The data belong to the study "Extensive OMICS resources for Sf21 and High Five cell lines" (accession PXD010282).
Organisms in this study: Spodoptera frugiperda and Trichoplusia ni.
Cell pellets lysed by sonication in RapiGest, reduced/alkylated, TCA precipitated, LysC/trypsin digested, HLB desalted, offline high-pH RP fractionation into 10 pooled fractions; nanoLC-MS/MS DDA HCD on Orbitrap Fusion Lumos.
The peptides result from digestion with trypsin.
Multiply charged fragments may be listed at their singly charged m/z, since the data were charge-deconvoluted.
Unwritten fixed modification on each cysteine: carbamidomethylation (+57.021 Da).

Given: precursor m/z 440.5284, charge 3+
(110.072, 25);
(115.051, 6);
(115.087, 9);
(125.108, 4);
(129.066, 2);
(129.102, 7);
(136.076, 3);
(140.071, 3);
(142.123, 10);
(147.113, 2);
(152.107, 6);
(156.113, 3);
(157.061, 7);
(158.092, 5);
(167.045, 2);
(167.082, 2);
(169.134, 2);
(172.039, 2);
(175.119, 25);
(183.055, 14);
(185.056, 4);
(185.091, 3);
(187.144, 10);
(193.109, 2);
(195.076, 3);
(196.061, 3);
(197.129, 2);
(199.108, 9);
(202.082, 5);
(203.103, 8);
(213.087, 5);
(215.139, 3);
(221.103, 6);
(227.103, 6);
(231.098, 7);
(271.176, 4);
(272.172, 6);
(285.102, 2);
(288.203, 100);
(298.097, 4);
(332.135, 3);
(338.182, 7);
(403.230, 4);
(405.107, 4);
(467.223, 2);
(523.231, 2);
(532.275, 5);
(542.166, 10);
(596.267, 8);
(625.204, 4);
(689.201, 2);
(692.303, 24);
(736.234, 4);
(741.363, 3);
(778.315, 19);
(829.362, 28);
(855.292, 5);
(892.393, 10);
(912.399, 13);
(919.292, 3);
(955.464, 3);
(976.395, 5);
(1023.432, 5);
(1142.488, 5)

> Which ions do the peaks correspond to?
ion	m/z
y1 +R	175.119
y2 +I	288.203
y3 +D	403.230
y4 +E	532.275
y5 +C	692.303
y6 +H	829.362
y7 +M[+15.9949]	976.395
b2 +LT	215.139
y1-NH3	158.092
y2-NH3	271.176
y7-CH4SO	912.399
y9-CH4SO	1142.488
b2-H2O	197.129
a2	187.144
int(TE-CO)	203.103
int(TE-H2O)	213.087
int(TE)	231.098
int(M[+15.9949]H)	285.102
int(HC)	298.097
int(CED)	405.107
int(HCED)	542.166
imm(H)	110.072

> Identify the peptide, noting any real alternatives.
LTEM[+15.9949]HCEDIR
Confidence: 0.99

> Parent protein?
Small ribosomal subunit protein uS15m (LOC118274562, A0A9R0DCC9, Spodoptera frugiperda), residues 187 to 196 (not unique: other genes encoding it, 1).

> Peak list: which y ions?
y1, y2, y3, y4, y5, y6 and y7.

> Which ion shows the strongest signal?
m/z: 288.203 | Ion: y2 | Description: the last 2 residues (IR), charge 1+